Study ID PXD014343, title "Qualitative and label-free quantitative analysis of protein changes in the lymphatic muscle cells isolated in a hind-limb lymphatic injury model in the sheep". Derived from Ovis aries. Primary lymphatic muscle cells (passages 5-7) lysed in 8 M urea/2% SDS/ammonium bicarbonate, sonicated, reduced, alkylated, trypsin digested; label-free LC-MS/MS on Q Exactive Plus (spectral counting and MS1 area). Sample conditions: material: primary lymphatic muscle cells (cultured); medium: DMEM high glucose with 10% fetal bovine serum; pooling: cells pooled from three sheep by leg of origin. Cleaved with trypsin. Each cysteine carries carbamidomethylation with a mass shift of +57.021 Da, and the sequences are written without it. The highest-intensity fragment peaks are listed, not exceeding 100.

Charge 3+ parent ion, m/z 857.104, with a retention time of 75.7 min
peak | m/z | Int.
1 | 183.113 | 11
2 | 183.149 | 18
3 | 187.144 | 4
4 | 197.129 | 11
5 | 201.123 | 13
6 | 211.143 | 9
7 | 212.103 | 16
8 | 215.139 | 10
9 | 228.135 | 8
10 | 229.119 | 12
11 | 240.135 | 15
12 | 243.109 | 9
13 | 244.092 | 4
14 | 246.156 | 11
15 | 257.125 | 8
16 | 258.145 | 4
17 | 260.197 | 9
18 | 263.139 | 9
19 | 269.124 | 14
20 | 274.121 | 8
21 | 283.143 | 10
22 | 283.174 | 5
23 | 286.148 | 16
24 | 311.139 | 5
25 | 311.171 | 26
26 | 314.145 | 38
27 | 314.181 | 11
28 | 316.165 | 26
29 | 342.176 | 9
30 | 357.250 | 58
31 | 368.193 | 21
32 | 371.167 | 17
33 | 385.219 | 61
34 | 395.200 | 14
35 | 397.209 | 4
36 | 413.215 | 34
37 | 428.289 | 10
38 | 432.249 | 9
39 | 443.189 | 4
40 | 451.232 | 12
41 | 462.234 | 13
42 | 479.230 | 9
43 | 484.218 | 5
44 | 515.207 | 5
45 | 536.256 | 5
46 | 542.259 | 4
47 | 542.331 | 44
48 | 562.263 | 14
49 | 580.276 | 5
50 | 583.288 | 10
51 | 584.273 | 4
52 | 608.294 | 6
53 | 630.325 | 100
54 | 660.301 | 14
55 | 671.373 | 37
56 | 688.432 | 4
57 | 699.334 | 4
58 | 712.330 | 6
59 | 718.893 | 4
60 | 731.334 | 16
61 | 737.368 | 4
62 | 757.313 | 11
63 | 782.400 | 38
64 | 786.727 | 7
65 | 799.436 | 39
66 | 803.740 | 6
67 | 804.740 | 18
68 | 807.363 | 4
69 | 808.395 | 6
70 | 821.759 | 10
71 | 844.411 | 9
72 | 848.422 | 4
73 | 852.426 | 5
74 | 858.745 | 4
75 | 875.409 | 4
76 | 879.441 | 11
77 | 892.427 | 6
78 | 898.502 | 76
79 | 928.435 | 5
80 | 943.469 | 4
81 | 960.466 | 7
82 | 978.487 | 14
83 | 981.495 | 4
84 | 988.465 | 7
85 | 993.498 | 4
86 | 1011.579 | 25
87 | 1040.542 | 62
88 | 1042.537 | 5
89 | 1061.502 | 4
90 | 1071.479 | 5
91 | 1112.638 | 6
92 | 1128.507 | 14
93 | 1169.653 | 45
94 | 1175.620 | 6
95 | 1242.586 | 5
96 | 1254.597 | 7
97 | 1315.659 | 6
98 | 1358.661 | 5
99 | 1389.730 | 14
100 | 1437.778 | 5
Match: AGGAGVPAFYTSTGYGTLVQEGGAPIK
P(correct): 0.99
Other possibilities: none in contention
Modified residues: none; Chemical formula: C116H177N29O37; Share of listed intensity explained: 44%; Neutral mass: 2568.290 Da; Order taken from the database: A1-A4, P7-T13, G14-Y15, I26-K27
Peak annotations: 260.197 [y2], 357.250 [y3], 428.289 [y4], 542.331 [y6], 671.373 [y7], 799.436 [y8], 898.502 [y9], 1011.579 [y10], 1112.638 [y11], 1169.653 [y12], 1389.730 [y14], 257.125 [b4], 314.145 [b5], 413.215 [b6], 782.400 [y8-17], 395.200 [b6-18], 1061.502 [b12-18], 385.219 [a6], 228.135 [internal AGV], 243.109 [internal GGAG], 244.092 [internal EGG], 283.143 [internal GGAP], 316.165 [internal PAF], 479.230 [internal PAFY], 580.276 [internal PAFYT]